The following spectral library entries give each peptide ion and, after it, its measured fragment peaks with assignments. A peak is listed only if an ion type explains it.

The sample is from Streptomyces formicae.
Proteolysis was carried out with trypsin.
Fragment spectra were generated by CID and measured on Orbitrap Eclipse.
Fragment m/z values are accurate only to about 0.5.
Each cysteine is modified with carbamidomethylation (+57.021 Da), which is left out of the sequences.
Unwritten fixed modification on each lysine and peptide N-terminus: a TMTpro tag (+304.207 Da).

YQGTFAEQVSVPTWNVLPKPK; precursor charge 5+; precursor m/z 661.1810
451.31	10 = y1
468.25	2 = b1
486.73	12 = b6++
539.34	100 = y4++
548.34	15 = y2
549.30	3 = y2 isotope
551.28	15 = b7++
595.87	19 = y5++
596.87	91 = y10+++
629.74	10 = y11+++
635.34	6 = b3-H2O
734.60	9 = y14+++
748.88	24 = b11-H2O++
754.42	6 = b4
757.93	6 = b11++
901.40	8 = b5
902.52	2 = b5 isotope
972.49	5 = b6
973.56	2 = b6 isotope
1056.52	4 = b16++
1101.57	2 = b7
1102.49	2 = b7 isotope
1514.78	2 = b11
1515.69	2 = b11 isotope
P(correct): 99%

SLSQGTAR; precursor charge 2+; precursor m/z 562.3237
175.07	10 = y1
387.24	6 = y4-NH3
392.27	11 = b1
404.26	6 = y4
505.41	16 = b2
553.34	100 = parent-H2O++
592.33	10 = b3
619.31	13 = y6
620.41	7 = y6 isotope
720.39	15 = b4
732.39	15 = y7
777.50	11 = b5
860.47	6 = b6-H2O
878.54	22 = b6
931.50	7 = b7-H2O
949.57	29 = b7
950.53	12 = b7 isotope
P(correct): 99%

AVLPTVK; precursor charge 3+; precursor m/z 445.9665
275.64	5 = y2++
365.74	100 = y4-H2O++
374.75	25 = y4++
384.74	4 = b5-H2O++
393.75	6 = b5++
434.28	65 = b6-H2O++ or y1-NH3
440.00	75 = parent-H2O+++
451.26	36 = y1
475.28	9 = b2
550.33	3 = y2
588.43	70 = b3
589.39	13 = b3 isotope
730.48	5 = y4-H2O
731.30	1 = y4-H2O isotope
786.51	2 = b5
P(correct): 99%

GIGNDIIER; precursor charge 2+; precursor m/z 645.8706
362.17	7 = b1
417.32	4 = y3
447.35	3 = a2
475.32	17 = b2
530.38	86 = y4
628.34	9 = b4-H2O or y5-NH3
637.33	48 = parent-H2O++
761.36	100 = b5
762.23	6 = b5 isotope
816.38	14 = y7
874.46	29 = b6
929.50	8 = y8
987.51	24 = b7
1116.59	42 = b8
1117.64	3 = b8 isotope
P(correct): 99%

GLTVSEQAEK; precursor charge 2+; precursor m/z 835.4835
362.21	17 = b1
447.38	6 = a2
451.31	52 = y1
475.31	30 = b2
562.46	5 = y2-H2O
576.43	42 = b3
580.41	33 = y2
581.52	2 = y2 isotope
647.47	8 = a4
651.45	45 = y3
657.40	16 = b4-H2O
658.32	4 = b4-H2O isotope
675.44	46 = b4
762.54	29 = b5
779.50	38 = y4
826.55	73 = parent-H2O++
891.51	46 = b6
892.38	4 = b6 isotope
908.55	18 = y5
977.57	4 = y6-H2O
995.58	100 = y6
996.52	12 = y6 isotope
1019.62	38 = b7
1090.64	36 = b8
1091.59	6 = b8 isotope
1094.61	39 = y7
1095.43	2 = y7 isotope
1177.69	2 = y8-H2O
1191.66	4 = a9
1195.76	50 = y8
1196.58	8 = y8 isotope
1219.67	65 = b9
1308.82	10 = y9
P(correct): 99%